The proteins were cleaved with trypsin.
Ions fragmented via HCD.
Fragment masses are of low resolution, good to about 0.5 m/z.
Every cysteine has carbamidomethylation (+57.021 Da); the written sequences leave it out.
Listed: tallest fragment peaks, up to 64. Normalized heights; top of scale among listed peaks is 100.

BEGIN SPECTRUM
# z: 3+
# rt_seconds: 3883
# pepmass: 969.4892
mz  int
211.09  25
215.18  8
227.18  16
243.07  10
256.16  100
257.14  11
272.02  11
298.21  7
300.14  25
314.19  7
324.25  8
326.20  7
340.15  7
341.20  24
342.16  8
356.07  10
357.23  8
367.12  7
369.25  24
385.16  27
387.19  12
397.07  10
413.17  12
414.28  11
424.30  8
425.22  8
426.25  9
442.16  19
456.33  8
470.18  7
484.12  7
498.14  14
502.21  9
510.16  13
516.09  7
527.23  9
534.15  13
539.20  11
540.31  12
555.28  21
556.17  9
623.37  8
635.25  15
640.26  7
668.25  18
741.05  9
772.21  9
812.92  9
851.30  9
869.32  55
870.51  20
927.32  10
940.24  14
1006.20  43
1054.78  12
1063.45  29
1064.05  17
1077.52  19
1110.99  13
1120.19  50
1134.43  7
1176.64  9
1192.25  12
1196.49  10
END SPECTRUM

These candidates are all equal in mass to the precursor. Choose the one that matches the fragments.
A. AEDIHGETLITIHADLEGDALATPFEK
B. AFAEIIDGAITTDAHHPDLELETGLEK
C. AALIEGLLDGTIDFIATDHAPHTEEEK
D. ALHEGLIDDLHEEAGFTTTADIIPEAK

C (AALIEGLLDGTIDFIATDHAPHTEEEK).

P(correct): 99%
Interpreted peaks: 534.15 is y4 | 635.25 is y5 +T | 869.32 is y7 +PH | 1077.52 is y9 +HA | 539.20 is y9++ | 1192.25 is y10 +D | 812.92 is y14++ | 927.32 is y16++ +ID | 1006.20 is y18++ +GT | 1063.45 is y19++ +D | 1120.19 is y20++ +L | 1176.64 is y21++ +L | 256.16 is b3 +AAL | 369.25 is b4 +I | 498.14 is b5 +E | 555.28 is b6 +G | 668.25 is b7 +L | 516.09 is y4-H2O | 851.30 is y7-H2O | 341.20 is a4 | 470.18 is a5 | 772.21 is y6 or b15++ | 556.17 is b6 M+1